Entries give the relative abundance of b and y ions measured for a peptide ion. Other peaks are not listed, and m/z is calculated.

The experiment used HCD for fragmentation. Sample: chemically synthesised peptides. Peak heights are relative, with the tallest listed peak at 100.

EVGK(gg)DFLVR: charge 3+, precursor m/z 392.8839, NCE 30
1. (175.12 41) [y1]
2. (194.14 3) [y3 2+]
3. (229.12 3) [b2]
4. (267.67 3) [y4 2+]
5. (274.19 91) [y2]
6. (387.27 100) [y3]
7. (446.26 9) [y6 2+]
8. (474.77 3) [y7 2+]
9. (534.34 41) [y4]
10. (649.37 55) [y5]
11. (891.50 1) [y6]
12. (948.53 1) [y7]

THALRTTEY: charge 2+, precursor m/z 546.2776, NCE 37
1. (182.08 9) [y1]
2. (239.11 53) [b2]
3. (310.15 10) [b3]
4. (340.70 2) [b6 2+]
5. (391.22 4) [b7 2+]
6. (455.74 3) [b8 2+]
7. (495.75 26) [y8 2+]
8. (579.34 2) [b5]
9. (669.32 6) [y5]
10. (680.38 2) [b6]
11. (781.43 2) [b7]
12. (782.40 26) [y6]
13. (853.44 100) [y7]
14. (910.47 3) [b8]
15. (990.50 2) [y8]

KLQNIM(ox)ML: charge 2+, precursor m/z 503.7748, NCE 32
1. (132.10 60) [y1]
2. (242.19 5) [b2]
3. (263.14 53) [y2]
4. (299.19 18) [b5 2+]
5. (370.24 16) [b3]
6. (372.71 13) [b6 2+]
7. (410.18 11) [y3]
8. (484.29 47) [b4]
9. (597.37 100) [b5]
10. (744.41 61) [b6]
11. (875.45 22) [b7]

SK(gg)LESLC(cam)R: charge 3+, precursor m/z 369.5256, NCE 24
1. (175.12 12) [y1]
2. (224.62 7) [y3 2+]
3. (268.14 4) [y4 2+]
4. (330.18 23) [b2]
5. (335.15 57) [y2]
6. (443.26 17) [b3]
7. (448.23 26) [y3]
8. (510.27 1) [y7 2+]
9. (535.27 100) [y4]
10. (572.30 5) [b4]
11. (659.34 8) [b5]
12. (664.31 31) [y5]
13. (777.39 10) [y6]

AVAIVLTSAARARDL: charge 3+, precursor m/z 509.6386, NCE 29
1. (132.10 3) [y1]
2. (171.11 21) [b2]
3. (242.15 15) [b3]
4. (355.23 3) [b4]
5. (430.24 2) [y8 2+]
6. (480.76 9) [y9 2+]
7. (537.31 22) [y10 2+]
8. (586.84 55) [y11 2+]
9. (643.38 28) [y12 2+]
10. (678.90 100) [y13 2+]
11. (728.44 1) [y14 2+]

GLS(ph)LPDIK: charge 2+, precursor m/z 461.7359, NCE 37
1. (147.11 53) [y1]
2. (171.11 15) [b2]
3. (236.64 4) [y4 2+]
4. (260.20 100) [y2]
5. (338.11 9) [b3]
6. (375.22 11) [y3]
7. (472.28 82) [y4]
8. (585.36 8) [y5]
9. (752.36 3) [y6]

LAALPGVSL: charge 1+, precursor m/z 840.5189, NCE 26
1. (256.17 10) [b3]
2. (369.25 5) [b4]
3. (466.30 1) [b5]
4. (472.28 100) [y5]
5. (523.32 2) [b6]
6. (585.36 7) [y6]
7. (622.39 16) [b7]
8. (709.42 4) [b8]